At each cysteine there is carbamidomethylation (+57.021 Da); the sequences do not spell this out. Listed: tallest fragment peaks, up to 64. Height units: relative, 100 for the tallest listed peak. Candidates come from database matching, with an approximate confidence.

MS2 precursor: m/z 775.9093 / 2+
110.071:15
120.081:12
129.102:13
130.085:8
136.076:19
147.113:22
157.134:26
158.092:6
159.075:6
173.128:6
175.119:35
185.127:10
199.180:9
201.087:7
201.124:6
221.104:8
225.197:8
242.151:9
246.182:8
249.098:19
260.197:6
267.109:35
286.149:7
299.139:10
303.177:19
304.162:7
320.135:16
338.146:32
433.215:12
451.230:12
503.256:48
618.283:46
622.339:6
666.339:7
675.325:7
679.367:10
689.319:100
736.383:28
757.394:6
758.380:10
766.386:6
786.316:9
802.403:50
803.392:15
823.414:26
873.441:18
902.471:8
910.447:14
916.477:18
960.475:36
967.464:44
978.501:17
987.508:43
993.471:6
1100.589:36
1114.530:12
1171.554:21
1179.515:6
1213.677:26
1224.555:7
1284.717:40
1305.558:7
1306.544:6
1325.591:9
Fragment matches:
  987.508 y8
  1284.717 y11
  1100.589 y9
  175.119 y1
  267.109 b2
  338.146 b3
  1213.677 y10
  249.098 b2-H2O
  916.477 y7
  320.135 b3-H2O
  803.392 y6
  110.071 immonium H
  451.230 b4
  433.215 b4-H2O
  675.325 y5
  304.162 y2
  286.149 y2-H2O
  158.092 y1-NH3
First choice: EHALLALQLEEER
How sure: 0.99
Chemical formula: C67H111N19O23 | Precursor mass error: -3.8 ppm | Source protein: Periplakin (PPL, F1N2K8) | Residues: 1570-1582 | Organism: Bos taurus

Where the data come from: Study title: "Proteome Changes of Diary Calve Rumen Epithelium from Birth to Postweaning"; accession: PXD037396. The analysed material came from Bos taurus. Conditions of this sample: strain: Holstein; material: rumen epithelium. The digest was prepared with trypsin. Note that the data were acquired on Q Exactive HF with HCD fragmentation.